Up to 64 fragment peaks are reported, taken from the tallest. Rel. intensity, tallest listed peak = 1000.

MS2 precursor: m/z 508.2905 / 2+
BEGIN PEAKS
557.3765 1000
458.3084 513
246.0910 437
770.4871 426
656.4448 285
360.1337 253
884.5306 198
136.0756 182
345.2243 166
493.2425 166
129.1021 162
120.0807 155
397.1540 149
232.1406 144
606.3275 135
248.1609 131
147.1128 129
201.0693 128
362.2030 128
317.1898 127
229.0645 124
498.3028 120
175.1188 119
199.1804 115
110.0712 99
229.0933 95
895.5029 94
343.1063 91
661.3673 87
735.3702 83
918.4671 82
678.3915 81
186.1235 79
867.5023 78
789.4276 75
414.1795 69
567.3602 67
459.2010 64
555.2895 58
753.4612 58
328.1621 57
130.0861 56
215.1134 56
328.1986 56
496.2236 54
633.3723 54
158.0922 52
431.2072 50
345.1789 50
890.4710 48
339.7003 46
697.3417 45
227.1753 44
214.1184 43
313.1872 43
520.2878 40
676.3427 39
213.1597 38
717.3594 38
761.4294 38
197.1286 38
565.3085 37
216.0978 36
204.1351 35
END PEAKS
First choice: MNNVVLIGR [almost certain, 99%]
Chemical formula: C43H78N14O12S | Theoretical neutral mass: 1014.5644 Da | Precursor error: +2.0 ppm
Fragment ions: y5 = 557.3765; y4 = 458.3084; b2 = 246.0910; y7 = 770.4871; y6 = 656.4448; b3 = 360.1337; y8 = 884.5306; y3 = 345.2243; y2 = 232.1406; b2-17 = 229.0645; y1 = 175.1188; internal-LI-28 = 199.1804; internal-NN = 229.0933; b3-17 = 343.1063; internal-NV-28 = 186.1235; y8-17 = 867.5023; b4 = 459.2010; y7-17 = 753.4612; internal-NNV = 328.1621; y2-17 = 215.1134; y3-17 = 328.1986; y1-17 = 158.0922; a4 = 431.2072; internal-LI = 227.1753; internal-NV = 214.1184; internal-NVV = 313.1872; internal-VL = 213.1597

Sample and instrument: The protein sample was treated with trypsin for digestion. Instrument used: Orbitrap Exploris 480. Fragmentation used: HCD.